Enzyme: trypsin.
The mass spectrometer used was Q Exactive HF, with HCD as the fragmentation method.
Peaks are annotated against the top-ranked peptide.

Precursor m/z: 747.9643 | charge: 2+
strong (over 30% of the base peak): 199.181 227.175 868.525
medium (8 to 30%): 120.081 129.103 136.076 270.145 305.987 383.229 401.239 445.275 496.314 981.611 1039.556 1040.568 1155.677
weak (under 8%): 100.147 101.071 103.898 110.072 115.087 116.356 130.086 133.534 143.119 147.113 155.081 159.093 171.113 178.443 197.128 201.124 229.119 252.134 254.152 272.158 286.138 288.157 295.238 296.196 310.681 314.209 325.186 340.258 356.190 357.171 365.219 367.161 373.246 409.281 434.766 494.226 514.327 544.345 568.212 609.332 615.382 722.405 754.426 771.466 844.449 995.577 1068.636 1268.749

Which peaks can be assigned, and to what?
- y1 +K, 147.113
- y4 +NAI, 445.275
- y5 +V, 544.345
- y6 +A, 615.382
- y8 +GV, 771.466
- y9 +P, 868.525
- y9^2, 434.766
- y10 +L, 981.611
- y11 +S, 1068.636
- y12 +S, 1155.677
- y13 +L, 1268.749
- b2 +IL, 227.175
- b3 +L, 340.258
- b5 +SS, 514.327
- y1-H2O, 129.103
- y1-NH3, 130.086
- y3-NH3, 314.209
- b4-H2O, 409.281
- b5-H2O, 496.314
- a2, 199.181
- int(VA-CO), 143.119
- int(PG), 155.081
- int(VA), 171.113
- int(LS), 201.124
- int(PGV), 254.152
- int(LSS-H2O), 270.145
- int(LSS), 288.157
- int(PGVA), 325.186
- int(AVNA), 356.190
- int(LLSS), 401.239

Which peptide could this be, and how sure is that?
{"ILLSSLPGVAVNAIK": "99%"}